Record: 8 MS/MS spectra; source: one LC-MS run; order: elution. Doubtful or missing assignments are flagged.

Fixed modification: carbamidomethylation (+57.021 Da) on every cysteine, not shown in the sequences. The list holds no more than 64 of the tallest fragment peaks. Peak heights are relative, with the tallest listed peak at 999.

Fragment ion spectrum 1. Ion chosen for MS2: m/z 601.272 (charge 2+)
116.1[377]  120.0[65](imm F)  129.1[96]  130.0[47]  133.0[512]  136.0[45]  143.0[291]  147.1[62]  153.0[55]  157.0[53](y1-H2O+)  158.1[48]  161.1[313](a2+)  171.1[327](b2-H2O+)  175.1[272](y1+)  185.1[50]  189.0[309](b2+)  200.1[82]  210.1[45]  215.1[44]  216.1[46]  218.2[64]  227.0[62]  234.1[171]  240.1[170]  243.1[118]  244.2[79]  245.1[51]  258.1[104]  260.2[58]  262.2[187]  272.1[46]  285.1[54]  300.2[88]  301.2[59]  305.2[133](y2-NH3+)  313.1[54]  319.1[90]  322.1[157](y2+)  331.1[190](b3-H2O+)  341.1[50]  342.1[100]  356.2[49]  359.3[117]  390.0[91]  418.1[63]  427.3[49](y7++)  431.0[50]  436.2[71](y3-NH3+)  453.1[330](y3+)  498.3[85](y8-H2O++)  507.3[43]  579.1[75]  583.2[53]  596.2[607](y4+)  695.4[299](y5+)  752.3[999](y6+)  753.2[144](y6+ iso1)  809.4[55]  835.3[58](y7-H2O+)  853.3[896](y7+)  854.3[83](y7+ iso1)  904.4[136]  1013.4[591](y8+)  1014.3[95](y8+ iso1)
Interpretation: STCTGVE[Methyl]MFR
Estimated probability: 90%
Theoretical neutral mass: 1200.5267 Da; Precursor neutral mass: 1200.529 Da; Order not fixed by the main ion series: S1-T2

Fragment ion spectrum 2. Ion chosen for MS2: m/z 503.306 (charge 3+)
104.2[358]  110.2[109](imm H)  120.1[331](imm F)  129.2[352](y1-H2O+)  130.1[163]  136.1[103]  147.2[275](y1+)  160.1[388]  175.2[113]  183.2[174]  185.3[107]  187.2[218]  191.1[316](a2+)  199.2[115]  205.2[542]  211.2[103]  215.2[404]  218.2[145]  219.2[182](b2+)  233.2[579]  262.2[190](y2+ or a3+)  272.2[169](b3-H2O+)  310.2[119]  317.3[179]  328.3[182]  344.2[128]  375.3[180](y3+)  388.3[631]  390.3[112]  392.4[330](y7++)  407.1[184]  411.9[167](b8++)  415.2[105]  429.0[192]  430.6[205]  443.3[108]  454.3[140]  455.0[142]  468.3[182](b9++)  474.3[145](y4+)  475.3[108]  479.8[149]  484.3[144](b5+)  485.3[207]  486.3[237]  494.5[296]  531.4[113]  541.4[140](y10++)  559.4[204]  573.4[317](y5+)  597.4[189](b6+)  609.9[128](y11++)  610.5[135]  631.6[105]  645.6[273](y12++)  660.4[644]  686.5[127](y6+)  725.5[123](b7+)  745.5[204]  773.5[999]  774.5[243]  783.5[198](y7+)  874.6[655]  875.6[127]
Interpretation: AFAHGLKPIVVIN[Deamidated]K
Estimated probability: 99%
Theoretical neutral mass: 1506.8922 Da; Precursor neutral mass: 1506.896 Da; Order not fixed by the main ion series: A1-F2, I12-N13

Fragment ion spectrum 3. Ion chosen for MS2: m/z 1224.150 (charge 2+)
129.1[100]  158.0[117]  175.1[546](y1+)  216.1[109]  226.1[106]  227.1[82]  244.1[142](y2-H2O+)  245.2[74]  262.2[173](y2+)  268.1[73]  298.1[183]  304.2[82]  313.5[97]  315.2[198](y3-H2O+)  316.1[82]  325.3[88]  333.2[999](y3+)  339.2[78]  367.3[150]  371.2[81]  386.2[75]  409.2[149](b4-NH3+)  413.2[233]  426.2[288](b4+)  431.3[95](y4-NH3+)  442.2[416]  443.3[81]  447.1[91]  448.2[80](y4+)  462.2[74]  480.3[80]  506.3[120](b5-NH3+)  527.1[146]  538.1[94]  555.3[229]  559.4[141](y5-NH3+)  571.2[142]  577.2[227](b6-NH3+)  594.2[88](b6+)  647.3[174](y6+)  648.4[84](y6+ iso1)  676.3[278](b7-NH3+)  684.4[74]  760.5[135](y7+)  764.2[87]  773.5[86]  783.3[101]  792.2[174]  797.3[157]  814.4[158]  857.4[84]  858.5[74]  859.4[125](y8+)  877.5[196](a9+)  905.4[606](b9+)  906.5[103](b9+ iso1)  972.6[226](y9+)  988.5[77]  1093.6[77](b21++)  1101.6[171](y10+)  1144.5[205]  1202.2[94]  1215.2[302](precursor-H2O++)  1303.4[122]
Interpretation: EGT[Dehydrated]RPAVVIPTNEELVIAQDASR
Estimated probability: 60%
Also possible: E[Dehydrated]GTRPAVVIPTNEELVIAQDASR (prob. 25%)
The peaks do not settle the modification site.
Precursor neutral mass: 2446.285 Da

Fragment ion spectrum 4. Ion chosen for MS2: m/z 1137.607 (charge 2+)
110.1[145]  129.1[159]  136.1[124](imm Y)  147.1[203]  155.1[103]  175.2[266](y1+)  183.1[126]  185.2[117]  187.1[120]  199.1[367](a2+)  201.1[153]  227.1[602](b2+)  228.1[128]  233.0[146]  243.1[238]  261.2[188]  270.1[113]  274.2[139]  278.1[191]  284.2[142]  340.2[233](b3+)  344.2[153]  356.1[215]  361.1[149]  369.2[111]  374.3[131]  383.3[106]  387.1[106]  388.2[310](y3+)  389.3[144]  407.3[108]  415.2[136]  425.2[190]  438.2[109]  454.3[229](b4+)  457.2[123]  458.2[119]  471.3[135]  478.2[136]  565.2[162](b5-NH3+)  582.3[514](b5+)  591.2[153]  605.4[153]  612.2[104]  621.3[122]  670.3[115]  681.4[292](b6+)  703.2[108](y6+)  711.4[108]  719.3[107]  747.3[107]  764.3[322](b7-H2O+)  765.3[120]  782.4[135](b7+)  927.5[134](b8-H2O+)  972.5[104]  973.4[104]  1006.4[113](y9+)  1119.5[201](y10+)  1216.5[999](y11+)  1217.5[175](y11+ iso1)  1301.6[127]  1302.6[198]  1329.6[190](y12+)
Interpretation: [Delta:H(2)C(2)]-TVINQVTYLPISSEVTDVNR
Estimated probability: 90%
Theoretical neutral mass: 2273.1903 Da; Precursor neutral mass: 2273.199 Da; Order not fixed by the main ion series: T1-V2, S12-E14, V15-D17, V18-N19

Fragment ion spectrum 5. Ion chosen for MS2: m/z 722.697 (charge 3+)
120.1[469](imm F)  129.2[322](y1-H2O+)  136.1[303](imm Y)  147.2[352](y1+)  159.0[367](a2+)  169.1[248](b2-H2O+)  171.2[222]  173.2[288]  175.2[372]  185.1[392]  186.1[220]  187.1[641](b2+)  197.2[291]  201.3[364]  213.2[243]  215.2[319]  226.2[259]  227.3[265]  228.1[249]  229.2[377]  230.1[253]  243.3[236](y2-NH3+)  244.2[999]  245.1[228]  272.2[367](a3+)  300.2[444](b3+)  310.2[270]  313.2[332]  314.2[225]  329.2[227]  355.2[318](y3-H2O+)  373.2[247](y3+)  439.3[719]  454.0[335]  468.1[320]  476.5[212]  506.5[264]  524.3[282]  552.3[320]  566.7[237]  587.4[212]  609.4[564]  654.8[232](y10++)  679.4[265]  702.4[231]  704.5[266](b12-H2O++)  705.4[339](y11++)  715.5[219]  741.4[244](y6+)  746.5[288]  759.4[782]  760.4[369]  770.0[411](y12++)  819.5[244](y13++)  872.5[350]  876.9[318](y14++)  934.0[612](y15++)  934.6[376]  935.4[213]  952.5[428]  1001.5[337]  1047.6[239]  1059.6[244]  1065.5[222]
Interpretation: DAINN[Deamidated]VETYFEQRPDLLK
Estimated probability: 75%
Also possible: DAIN[Deamidated]NVETYFEQRPDLLK (prob. 25%)
The peaks do not settle the modification site.
Precursor neutral mass: 2165.069 Da

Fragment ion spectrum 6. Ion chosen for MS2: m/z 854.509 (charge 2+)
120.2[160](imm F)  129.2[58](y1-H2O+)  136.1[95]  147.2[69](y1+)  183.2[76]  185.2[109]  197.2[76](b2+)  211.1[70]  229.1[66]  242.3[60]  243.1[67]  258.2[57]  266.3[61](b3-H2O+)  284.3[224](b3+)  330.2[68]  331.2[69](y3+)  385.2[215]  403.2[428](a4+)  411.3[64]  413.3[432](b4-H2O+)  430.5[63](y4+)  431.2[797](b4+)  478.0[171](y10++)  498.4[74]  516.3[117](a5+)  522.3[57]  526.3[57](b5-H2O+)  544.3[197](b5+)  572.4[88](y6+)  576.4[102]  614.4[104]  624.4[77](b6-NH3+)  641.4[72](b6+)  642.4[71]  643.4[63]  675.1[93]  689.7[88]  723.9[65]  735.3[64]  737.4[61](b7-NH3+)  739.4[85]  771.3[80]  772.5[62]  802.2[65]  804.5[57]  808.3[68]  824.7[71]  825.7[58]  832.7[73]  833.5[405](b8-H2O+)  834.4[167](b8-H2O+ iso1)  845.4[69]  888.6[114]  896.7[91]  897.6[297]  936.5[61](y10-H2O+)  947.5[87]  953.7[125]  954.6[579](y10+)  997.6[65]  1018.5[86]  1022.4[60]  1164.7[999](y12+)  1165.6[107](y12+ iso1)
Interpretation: [Delta:H(2)C(2)]-IGSFIPIPGIDAAVLAK
Estimated probability: 85%
Theoretical neutral mass: 1706.9971 Da; Precursor neutral mass: 1707.003 Da; Order not fixed by the main ion series: I1-G2, P8-D11, L15-A16

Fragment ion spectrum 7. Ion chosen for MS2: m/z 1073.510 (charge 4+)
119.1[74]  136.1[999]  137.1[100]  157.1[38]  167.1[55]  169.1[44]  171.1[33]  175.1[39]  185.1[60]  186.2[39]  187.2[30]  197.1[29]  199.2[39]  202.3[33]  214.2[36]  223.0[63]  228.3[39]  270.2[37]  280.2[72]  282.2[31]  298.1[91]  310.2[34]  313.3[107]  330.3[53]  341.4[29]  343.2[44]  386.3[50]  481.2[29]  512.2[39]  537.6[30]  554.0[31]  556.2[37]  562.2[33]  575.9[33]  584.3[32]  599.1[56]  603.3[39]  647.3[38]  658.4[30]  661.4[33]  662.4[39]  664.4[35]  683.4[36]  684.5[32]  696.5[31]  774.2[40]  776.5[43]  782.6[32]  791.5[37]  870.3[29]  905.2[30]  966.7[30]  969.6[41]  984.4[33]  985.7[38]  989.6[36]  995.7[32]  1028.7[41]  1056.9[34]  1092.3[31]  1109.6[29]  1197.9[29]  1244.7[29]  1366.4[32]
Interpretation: unassigned
Precursor neutral mass: 4290.011 Da

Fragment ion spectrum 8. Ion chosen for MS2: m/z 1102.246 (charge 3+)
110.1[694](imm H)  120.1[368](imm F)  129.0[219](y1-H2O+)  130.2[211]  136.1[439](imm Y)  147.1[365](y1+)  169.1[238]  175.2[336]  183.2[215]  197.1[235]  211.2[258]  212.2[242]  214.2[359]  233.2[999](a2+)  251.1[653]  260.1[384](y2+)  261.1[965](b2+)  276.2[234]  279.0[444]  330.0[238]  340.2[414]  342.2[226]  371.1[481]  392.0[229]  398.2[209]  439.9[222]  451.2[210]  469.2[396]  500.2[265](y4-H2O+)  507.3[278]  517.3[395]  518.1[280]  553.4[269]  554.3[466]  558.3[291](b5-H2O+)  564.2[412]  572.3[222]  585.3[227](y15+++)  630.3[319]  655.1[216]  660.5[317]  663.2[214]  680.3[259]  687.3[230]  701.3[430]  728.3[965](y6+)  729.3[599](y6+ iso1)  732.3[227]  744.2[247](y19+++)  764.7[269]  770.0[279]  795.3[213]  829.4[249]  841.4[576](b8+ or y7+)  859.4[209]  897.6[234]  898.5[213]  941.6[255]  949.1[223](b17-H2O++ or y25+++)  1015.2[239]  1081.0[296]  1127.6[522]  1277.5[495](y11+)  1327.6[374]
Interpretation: FILSN[Deamidated]GHASM[Oxidation]LLYSLLHLTGYDLPLEELK
Estimated probability: 40%
Also possible: FILSN[Deamidated]GHASM[Oxidation]LLYSLLHLTGYDLPIEELK (prob. 40%)
Leucine and isoleucine cannot be told apart here.
Precursor neutral mass: 3303.716 Da

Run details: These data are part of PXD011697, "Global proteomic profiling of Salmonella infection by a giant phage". Sample from Salmonella phage SPN3US. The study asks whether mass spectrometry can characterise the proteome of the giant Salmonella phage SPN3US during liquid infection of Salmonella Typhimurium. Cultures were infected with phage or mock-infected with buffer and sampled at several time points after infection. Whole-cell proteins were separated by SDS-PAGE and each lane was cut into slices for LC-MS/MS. Sample conditions: material: cells; medium: M9CA medium with glucose. Enzymatic digestion was performed using trypsin. The data come from Orbitrap Fusion Lumos. Fragment masses are of low resolution, good to about 0.5 m/z.